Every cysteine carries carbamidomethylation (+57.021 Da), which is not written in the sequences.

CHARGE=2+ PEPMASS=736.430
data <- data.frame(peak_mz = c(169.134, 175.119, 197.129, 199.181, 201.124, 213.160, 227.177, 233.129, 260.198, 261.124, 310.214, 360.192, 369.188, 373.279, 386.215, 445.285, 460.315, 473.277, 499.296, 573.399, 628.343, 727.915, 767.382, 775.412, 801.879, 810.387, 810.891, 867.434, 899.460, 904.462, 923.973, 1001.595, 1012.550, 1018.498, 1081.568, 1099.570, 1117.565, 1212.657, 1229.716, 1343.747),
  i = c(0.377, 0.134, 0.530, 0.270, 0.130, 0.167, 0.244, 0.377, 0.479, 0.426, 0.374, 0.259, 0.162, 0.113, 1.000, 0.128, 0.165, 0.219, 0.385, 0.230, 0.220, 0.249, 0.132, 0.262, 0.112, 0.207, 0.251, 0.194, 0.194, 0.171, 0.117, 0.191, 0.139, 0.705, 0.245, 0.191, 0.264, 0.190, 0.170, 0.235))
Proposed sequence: KNDLNNTVLSILK - 99%
Modifications: none | Monoisotopic mass: 1470.8406 Da | Matched intensity: 26% | Bond coverage: 7 of 12 | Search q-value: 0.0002 | Measured neutral mass: 1470.845 Da | Residues whose order the peaks leave open: D3-L4, N5-V8, L12-K13
Annotation: 260.198 y2, 373.279 y3, 460.315 y4, 573.399 y5, 1001.595 y9, 1229.716 y11, 1343.747 y12, 899.460 b8, 1012.550 b9, 1099.570 b10, 1212.657 b11, 1081.568 b10-H2O, 727.915 precursor-NH3++

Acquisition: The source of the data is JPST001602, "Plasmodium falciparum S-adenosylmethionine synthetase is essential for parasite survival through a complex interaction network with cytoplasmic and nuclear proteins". The digest was prepared with trypsin. How were the ions fragmented? By HCD.